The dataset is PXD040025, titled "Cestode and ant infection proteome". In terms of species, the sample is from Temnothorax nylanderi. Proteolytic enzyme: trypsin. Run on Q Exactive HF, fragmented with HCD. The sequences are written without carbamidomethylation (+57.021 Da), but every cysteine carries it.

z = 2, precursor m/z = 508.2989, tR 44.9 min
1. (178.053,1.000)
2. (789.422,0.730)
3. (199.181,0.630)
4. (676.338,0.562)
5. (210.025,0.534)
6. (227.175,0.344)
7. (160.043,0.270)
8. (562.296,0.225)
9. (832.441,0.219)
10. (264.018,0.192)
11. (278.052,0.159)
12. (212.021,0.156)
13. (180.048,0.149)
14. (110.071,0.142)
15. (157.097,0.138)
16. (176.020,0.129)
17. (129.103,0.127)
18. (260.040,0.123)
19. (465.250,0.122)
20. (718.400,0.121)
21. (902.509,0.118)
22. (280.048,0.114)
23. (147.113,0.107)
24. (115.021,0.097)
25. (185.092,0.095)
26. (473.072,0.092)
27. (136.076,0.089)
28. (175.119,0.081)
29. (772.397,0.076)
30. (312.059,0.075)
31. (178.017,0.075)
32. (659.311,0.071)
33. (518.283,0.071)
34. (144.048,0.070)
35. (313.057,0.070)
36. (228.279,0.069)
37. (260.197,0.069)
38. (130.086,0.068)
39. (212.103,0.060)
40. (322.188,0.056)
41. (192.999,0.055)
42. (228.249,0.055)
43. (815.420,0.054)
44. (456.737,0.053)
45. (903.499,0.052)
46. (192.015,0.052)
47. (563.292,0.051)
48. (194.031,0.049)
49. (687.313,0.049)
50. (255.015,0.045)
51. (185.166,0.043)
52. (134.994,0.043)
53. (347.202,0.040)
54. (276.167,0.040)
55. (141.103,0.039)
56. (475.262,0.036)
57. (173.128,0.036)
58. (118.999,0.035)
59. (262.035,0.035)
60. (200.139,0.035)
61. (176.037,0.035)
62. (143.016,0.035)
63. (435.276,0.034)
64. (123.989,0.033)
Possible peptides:
* LLINSQATR, probability 0.99
Calculated mass: 1014.5822 Da; Error: +1.0 ppm; Share of listed intensity explained: 34%; Bond coverage: 8 of 8; Measured neutral mass: 1014.583 Da; Residues whose order the peaks leave open: none
Fragment ions: 175.119 = y1; 199.181 = a2; 227.175 = b2; 276.167 = y2; 347.202 = y3; 475.262 = y4; 562.296 = y5; 659.311 = y6-NH3; 676.338 = y6; 772.397 = y7-NH3; 789.422 = y7; 902.509 = y8